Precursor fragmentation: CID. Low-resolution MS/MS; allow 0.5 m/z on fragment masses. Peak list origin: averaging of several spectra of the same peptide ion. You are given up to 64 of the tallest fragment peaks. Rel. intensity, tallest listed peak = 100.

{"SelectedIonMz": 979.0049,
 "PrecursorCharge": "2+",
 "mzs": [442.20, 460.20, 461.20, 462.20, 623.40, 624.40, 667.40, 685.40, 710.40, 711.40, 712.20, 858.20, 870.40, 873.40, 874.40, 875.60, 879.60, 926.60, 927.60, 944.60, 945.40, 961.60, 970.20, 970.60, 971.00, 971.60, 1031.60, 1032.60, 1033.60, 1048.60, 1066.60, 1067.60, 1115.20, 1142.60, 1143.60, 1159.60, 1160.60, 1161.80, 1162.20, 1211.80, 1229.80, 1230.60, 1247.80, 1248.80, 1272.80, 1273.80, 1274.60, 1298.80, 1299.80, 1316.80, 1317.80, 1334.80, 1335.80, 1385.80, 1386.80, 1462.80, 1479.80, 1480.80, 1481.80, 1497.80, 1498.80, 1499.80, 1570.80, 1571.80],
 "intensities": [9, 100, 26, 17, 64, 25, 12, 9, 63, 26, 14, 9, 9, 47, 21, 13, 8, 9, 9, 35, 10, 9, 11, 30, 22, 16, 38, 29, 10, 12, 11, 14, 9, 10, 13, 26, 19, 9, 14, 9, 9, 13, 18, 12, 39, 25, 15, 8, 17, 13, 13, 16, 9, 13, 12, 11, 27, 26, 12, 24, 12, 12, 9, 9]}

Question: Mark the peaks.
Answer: 460.20 y4, 623.40 y5 +Y, 710.40 y6 +S, 873.40 y7 +Y, 944.60 y8 +A, 1031.60 y9 +S, 1159.60 y10 +Q, 1272.80 y11 +L, 1385.80 y12 +I, 1570.80 y15 +GGA, 685.40 b8, 926.60 b10 +LQ, 1247.80 b13 +SAY, 1334.80 b14 +S, 1497.80 b15 +Y, 1142.60 y10-NH3, 667.40 b8-H2O, 1066.60 b12-H2O, 1067.60 b12-NH3, 1229.80 b13-H2O, 1316.80 b14-H2O, 1479.80 b15-H2O, 970.20 p-H2O^2+, 461.20 y4 M+1, 624.40 y5 M+1, 711.40 y6 M+1, 874.40 y7 M+1, 945.40 y8 M+1, 1032.60 y9 M+1, 1160.60 y10 M+1, 1248.80 b13 M+1, 1273.80 y11 M+1, 1317.80 b14-H2O M+1, 1335.80 b14 M+1, 1386.80 y12 M+1, 1498.80 b15 M+1, 1571.80 y15 M+1

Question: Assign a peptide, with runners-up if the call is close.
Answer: LSSVGGAILQSAYSYPTSR
Reliability: very strong

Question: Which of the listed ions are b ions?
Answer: b8, b10, b13, b14 and b15.

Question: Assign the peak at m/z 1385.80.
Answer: The m/z 1385.80 peak is y12, meaning the last 12 residues (ILQSAYSYPTSR), charge 1+.

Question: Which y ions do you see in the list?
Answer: y4, y5, y6, y7, y8, y9, y10, y11, y12 and y15.